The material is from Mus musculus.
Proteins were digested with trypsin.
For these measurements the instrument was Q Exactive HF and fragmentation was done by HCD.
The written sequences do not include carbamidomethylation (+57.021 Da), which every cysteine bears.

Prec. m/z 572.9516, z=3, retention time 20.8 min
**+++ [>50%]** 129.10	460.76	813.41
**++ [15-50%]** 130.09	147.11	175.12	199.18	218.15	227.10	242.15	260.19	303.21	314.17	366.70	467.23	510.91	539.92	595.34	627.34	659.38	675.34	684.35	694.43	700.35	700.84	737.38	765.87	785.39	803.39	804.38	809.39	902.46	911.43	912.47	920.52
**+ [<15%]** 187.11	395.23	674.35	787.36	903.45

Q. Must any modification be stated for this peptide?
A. Negative.

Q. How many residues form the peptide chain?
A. 15 amino acid residues.

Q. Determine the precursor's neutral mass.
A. The m/z less the proton mass (1.00728), all multiplied by 3, is 1715.833 Da.

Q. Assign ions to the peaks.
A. y1 +K (147.11), y3 +TF (395.23), y5 +SI (595.34), y6 2+ +H (366.70), y12 2+ (700.35), y12 3+ (467.23), y13 2+ +M (765.87), y13 3+ (510.91), y14 2+ +S (809.39), y14 3+ (539.92), b2 +VS (187.11), y1-H2O (129.10), y1-NH3 (130.09)

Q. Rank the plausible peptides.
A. VSMHDEGKTHSITFK
Chance of being right: 0.99